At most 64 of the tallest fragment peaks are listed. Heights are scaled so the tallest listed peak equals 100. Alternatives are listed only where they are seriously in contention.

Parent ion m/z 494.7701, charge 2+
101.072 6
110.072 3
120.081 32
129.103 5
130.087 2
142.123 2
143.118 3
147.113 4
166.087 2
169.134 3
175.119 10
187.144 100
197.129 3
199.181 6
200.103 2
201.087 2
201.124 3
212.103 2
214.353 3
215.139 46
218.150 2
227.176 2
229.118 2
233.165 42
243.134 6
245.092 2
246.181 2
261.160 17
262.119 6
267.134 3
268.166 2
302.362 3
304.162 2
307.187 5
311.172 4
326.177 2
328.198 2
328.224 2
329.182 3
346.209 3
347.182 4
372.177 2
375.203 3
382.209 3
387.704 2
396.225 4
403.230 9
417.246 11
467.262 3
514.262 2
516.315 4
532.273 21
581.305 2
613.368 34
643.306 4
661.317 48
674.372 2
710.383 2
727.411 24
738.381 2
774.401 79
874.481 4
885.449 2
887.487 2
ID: TLIEEVER
Confidence in the match: 0.99
Elemental formula: C42H73N11O16 | Mass error: +2.0 ppm | Matched intensity: 57% | Bonds covered: 7 of 7 | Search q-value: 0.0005 | Measured neutral mass: 987.526 Da | Termini: one end was not made by the enzyme | Residues the ladder does not order: none
Ions assigned:
101.072 6 ?
110.072 3 ?
120.081 32 ?
129.103 5 ?
130.087 2 ?
142.123 2 ?
143.118 3 ?
147.113 4 ?
166.087 2 ?
169.134 3 ?
175.119 10 y1
187.144 100 a2
197.129 3 b2-H2O
199.181 6 internal-LI-CO
200.103 2 ?
201.087 2 ?
201.124 3 internal-EV-CO
212.103 2 ?
214.353 3 ?
215.139 46 b2
218.150 2 ?
227.176 2 internal-LI
229.118 2 internal-EV
233.165 42 ?
243.134 6 internal-IE
245.092 2 ?
246.181 2 ?
261.160 17 ?
262.119 6 ?
267.134 3 ?
268.166 2 ?
302.362 3 ?
304.162 2 y2
307.187 5 ?
311.172 4 ?
326.177 2 ?
328.198 2 ?
328.224 2 b3
329.182 3 ?
346.209 3 ?
347.182 4 ?
372.177 2 internal-IEE
375.203 3 ?
382.209 3 ?
387.704 2 y6++
396.225 4 ?
403.230 9 y3
417.246 11 ?
467.262 3 ?
514.262 2 y4-H2O
516.315 4 ?
532.273 21 y4
581.305 2 ?
613.368 34 ?
643.306 4 y5-H2O
661.317 48 y5
674.372 2 ?
710.383 2 ?
727.411 24 ?
738.381 2 ?
774.401 79 y6
874.481 4 ?
885.449 2 ?
887.487 2 y7

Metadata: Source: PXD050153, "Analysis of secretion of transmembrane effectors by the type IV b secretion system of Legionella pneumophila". Sample species: Legionella pneumophila. Proteins were proteolysed with trypsin. Fragmentation was carried out by HCD, with Q Exactive as the instrument.